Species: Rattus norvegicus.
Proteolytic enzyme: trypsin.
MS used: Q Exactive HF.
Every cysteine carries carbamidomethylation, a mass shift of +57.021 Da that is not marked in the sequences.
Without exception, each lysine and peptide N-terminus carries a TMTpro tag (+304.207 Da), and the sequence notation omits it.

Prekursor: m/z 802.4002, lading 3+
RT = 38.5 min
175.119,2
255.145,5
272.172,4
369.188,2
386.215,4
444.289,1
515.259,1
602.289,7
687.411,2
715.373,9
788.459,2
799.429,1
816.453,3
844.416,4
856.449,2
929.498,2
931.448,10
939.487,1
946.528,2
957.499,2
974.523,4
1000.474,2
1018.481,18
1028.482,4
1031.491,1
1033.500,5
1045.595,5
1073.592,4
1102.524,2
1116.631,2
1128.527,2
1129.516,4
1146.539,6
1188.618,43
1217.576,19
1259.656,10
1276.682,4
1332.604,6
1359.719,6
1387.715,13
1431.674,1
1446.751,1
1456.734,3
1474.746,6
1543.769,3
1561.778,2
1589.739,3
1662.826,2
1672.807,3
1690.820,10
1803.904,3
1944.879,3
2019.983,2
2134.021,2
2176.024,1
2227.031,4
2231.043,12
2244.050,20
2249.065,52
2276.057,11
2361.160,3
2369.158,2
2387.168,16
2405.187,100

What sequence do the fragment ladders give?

The neutral mass is 2404.179 Da for the 3+ precursor at m/z 802.4002.

y ladder, starting at 19.018 for water plus a proton, read from the C-terminus:
y1 175.119: +156.101 = R
y2 272.172: +97.053 = P
y3 386.215: +114.043 = N
y4 515.259: +129.044 = E
y5 602.289: +87.030 = S
y6 715.373: +113.084 = L/I
y7 844.416: +129.043 = E
y8 931.448: +87.032 = S
y9 1018.481: +87.033 = S
y10 1146.539: +128.058 = Q
y11 1217.576: +71.037 = A
y12 1332.604: +115.028 = D
y13 1431.674: +99.070 = V
y15 1589.739: +158.065 = perhaps A + S, or G + T (order unknown)
y 1944.879: +355.140 = unidentified residues
Last y -> MH+ (whole peptide): 460.31 = R with the terminal +304.21

b ions in order from the N-terminus, measured from a proton (1.007):
b 687.411: +686.404 = unidentified residues
b 816.453: +129.042 = E
b 974.523: +158.070 = perhaps A + S, or G + T (order unknown)
b 1073.592: +99.069 = V
b 1188.618: +115.026 = D
b 1259.656: +71.038 = A
b 1387.715: +128.059 = Q
b 1474.746: +87.031 = S
b 1561.778: +87.032 = S
b 1690.820: +129.042 = E
b 1803.904: +113.084 = L/I
b 2019.983: +216.079 = perhaps D + T, or E + S (order unknown)
b 2134.021: +114.038 = N
Remaining mass between the last b ion and MH+ - H2O: 253.15 = perhaps P + R (order unknown)

Joining the ladders at b 687.411 and y 1944.879: 226.10 = perhaps E + P (order unknown)

From these steps alone: R[226.10 Da]E[158.070 Da]VDAQSSELSENPR. L stands for leucine or isoleucine, which have the same mass.

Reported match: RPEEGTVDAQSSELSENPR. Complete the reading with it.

- PE: calculated 226.095, observed 226.10
- GT: calculated 158.069, observed 158.070
Peptide mass: 2404.179 Da (calculated).

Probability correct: 0.99
Explained peaks:
  175.119 y1
  272.172 y2
  386.215 y3
  515.259 y4
  602.289 y5
  715.373 y6
  844.416 y7
  931.448 y8
  1018.481 y9
  1146.539 y10
  1217.576 y11
  1332.604 y12
  1431.674 y13
  1589.739 y15
  1944.879 y18
  687.411 b3
  816.453 b4
  974.523 b6
  1073.592 b7
  1188.618 b8
  1259.656 b9
  1387.715 b10
  1474.746 b11
  1561.778 b12
  1690.820 b13
  1803.904 b14
  2019.983 b16
  2134.021 b17
  255.145 y2-NH3
  369.188 y3-NH3
  1000.474 y9-H2O
  1128.527 y10-H2O
  1129.516 y10-NH3
  799.429 b4-NH3
  856.449 b5-NH3
  957.499 b6-NH3
  1456.734 b11-H2O
  1543.769 b12-H2O
  1672.807 b13-H2O
  788.459 a4
  946.528 a6
  1045.595 a7
  1359.719 a10
  1446.751 a11
  1662.826 a13
  2405.187 parent